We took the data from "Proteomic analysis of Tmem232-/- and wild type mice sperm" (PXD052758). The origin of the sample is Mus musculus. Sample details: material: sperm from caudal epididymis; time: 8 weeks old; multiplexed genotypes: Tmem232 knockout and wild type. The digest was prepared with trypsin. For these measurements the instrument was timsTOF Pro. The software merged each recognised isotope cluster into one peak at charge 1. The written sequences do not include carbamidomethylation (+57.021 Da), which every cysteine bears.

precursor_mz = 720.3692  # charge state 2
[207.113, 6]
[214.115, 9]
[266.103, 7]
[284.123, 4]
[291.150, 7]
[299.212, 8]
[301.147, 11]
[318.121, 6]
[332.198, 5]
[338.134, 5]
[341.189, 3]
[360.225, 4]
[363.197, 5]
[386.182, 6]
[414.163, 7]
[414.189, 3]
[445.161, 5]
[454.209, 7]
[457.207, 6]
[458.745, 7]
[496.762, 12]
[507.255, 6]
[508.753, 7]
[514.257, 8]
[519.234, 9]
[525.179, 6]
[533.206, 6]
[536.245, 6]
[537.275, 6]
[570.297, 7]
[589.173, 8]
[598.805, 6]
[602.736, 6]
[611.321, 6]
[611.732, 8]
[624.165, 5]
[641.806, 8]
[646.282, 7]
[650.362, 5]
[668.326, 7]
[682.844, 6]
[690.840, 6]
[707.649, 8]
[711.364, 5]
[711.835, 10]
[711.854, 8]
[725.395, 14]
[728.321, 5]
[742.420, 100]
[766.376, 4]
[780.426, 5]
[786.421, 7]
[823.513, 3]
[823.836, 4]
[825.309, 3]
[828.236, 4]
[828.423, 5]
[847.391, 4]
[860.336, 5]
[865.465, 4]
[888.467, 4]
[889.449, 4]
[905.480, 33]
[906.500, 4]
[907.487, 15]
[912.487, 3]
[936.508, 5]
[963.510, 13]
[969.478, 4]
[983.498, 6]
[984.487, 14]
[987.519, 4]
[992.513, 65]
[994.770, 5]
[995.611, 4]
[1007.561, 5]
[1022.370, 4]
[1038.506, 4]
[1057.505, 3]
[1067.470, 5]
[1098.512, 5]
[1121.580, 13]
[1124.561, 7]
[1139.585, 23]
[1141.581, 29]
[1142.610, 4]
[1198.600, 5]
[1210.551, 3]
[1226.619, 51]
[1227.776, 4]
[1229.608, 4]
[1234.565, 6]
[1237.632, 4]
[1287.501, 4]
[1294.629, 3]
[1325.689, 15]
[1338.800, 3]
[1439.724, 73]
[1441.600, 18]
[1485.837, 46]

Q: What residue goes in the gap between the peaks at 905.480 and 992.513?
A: Gap: 87.033 | Match: serine (S) | Residue mass: 87.032

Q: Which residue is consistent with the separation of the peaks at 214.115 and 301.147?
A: gap=87.032; residue=serine (S); residue mass=87.032

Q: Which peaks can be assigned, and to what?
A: y7 = 742.420; y8 +Y = 905.480; y9 +S = 992.513; y9^2 = 496.762; y10 +F = 1139.585; y10^2 = 570.297; y11 +S = 1226.619; y12 +V = 1325.689; b2 +NV = 214.115; b3 +S = 301.147; b9 = 1038.506; y7-17 = 725.395; y7-17^2 = 363.197; y8-17 = 888.467; y10-18 = 1121.580; b3-17 = 284.123; prec-18^2 = 711.364; prec-17^2 = 711.854; prec = 1439.724

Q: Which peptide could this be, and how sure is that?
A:
1. NVSFSYPSRPSAK (99%)

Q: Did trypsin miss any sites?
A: None present.

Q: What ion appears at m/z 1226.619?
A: The peak at m/z 1226.619 is the ion y11, which here means the last 11 residues (SFSYPSRPSAK), charge 1+.

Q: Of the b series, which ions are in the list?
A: b2, b3 and b9.

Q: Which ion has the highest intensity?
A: At m/z 742.420 the ion is y7, which denotes the last 7 residues (PSRPSAK), charge 1+.